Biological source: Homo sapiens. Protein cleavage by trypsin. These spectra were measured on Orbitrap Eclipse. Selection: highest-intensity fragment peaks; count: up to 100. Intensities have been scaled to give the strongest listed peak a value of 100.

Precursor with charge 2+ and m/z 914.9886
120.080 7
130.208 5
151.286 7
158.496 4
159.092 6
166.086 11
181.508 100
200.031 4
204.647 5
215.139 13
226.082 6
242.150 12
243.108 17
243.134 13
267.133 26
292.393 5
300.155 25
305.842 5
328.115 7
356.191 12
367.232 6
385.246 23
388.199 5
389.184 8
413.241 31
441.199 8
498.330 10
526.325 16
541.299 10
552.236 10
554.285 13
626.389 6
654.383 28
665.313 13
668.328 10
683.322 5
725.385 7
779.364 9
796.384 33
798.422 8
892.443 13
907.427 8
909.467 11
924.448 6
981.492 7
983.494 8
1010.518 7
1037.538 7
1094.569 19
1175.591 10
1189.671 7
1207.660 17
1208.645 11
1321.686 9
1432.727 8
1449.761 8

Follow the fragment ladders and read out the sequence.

The precursor appears at m/z 914.9886 with charge 2+; its neutral mass is 1827.963 Da.

Start at 19.018 (water plus a proton) and follow the y series from the C-terminus:
y1 166.086: +147.068 = F
y2 267.133: +101.047 = T
y ion 1175.591: +908.458 = a gap, not read here
How far from the last y ion to MH+? 653.38 = a gap, not read here

b ions read from the N-terminal end; the starting point is a proton (1.007):
b2 243.134: +242.127 = a gap consistent with E + L/I, or K + N
b3 300.155: +57.021 = G
b4 413.241: +113.086 = L/I
b5 526.325: +113.084 = L/I
b6 654.383: +128.058 = Q
b ion 981.492: +327.109 = a gap, not read here
b ion 1094.569: +113.077 = L/I
b ion 1207.660: +113.091 = L/I
b ion 1321.686: +114.026 = N
b ion 1449.761: +128.075 = Q
Step from the final b ion to the whole peptide (MH+ - H2O): 361.20 = a gap, not read here

Given the precursor mass, the b ion at 1449.761 and the y ion at 267.133 break bonds that are 113.08 apart: L/I

Putting the steps together: <242.127>GLLQ<327.109>LLNQLTF. This is not a full sequence. Leu and Ile weigh the same, so both are written L.

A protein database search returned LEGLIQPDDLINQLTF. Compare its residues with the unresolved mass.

LE weighs 242.127, for the gap of 242.127.
PDD weighs 327.107, for the gap of 327.109.
Its calculated mass is 1827.962 Da, and the precursor gives 1827.963.

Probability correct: 99%
Peak labels:
- imm. F, 120.080
- y_1, 166.086
- a_2, 215.139
- b_2, 243.134
- y_2, 267.133
- b_3, 300.155
- int. PDD, 328.115
- int. INQ, 356.191
- a_4, 385.246
- b_4, 413.241
- int. PDDL, 441.199
- a_5, 498.330
- b_5, 526.325
- int. PDDLI, 554.285
- a_6, 626.389
- b_6, 654.383
- int. PDDLIN, 668.328
- b_9, 981.492
- b_10, 1094.569
- y_10, 1175.591
- b_11, 1207.660
- b_12, 1321.686
- b_13-NH3, 1432.727
- b_13, 1449.761